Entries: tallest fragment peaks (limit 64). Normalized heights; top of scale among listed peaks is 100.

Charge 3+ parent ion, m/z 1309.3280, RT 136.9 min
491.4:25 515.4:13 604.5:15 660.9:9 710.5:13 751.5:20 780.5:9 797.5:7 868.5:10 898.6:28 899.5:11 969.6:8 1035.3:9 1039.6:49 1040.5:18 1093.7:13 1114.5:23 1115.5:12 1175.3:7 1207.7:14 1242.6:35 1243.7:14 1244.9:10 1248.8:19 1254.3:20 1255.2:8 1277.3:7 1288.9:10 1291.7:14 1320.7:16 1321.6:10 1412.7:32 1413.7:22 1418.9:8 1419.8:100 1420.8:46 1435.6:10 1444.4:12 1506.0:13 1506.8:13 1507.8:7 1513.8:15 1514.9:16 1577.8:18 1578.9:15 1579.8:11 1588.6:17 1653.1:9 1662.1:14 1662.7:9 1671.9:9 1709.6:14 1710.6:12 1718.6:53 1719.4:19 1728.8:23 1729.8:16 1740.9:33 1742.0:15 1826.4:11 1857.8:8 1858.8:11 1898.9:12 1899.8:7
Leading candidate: (tmt)-VGEPGQAGNPALVSAYGTGLEGGTTGIQSEFFINTTR
Confidence: high, 99%
Could also be: none
Explained intensity: 84%; Bond coverage: 22 of 36; From protein: Filamin-B (FLNB, O75369); Position in protein: 2375-2411; Neutral mass: 3924.962 Da
Assigned peaks:
491.4  y4
515.4  b3
604.5  y5 or b11++
710.5  b13++
751.5  y6
797.5  b6
868.5  b7
898.6  y7
899.5  y7 isotope
969.6  b19-H2O++
1035.3  b20++
1039.6  b9
1040.5  b9 isotope
1093.7  y21++
1114.5  y9
1115.5  y9 isotope
1175.3  y22++
1207.7  b11
1242.6  y10
1243.7  y10 isotope
1248.8  b25-H2O++
1254.3  y24++
1277.3  b26-H2O++
1320.7  b12
1321.6  b12 isotope
1412.7  y12
1413.7  y12 isotope
1419.8  b13
1420.8  b13 isotope
1444.4  y28++
1513.8  y13
1514.9  b30++
1577.8  b15
1578.9  b15 isotope
1588.6  b31++
1662.1  b32++
1671.9  y15
1709.6  b33-H2O++
1718.6  b33++
1728.8  y16
1729.8  y16 isotope
1740.9  b16
1742.0  b16 isotope
1826.4  b35++
1857.8  y17
1898.9  b18
1899.8  b18 isotope

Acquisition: Taxonomy: Homo sapiens. Protein digestion was performed with trypsin. Acquisition: CID on Orbitrap Fusion Lumos. Fragment masses are of low resolution, good to about 0.5 m/z.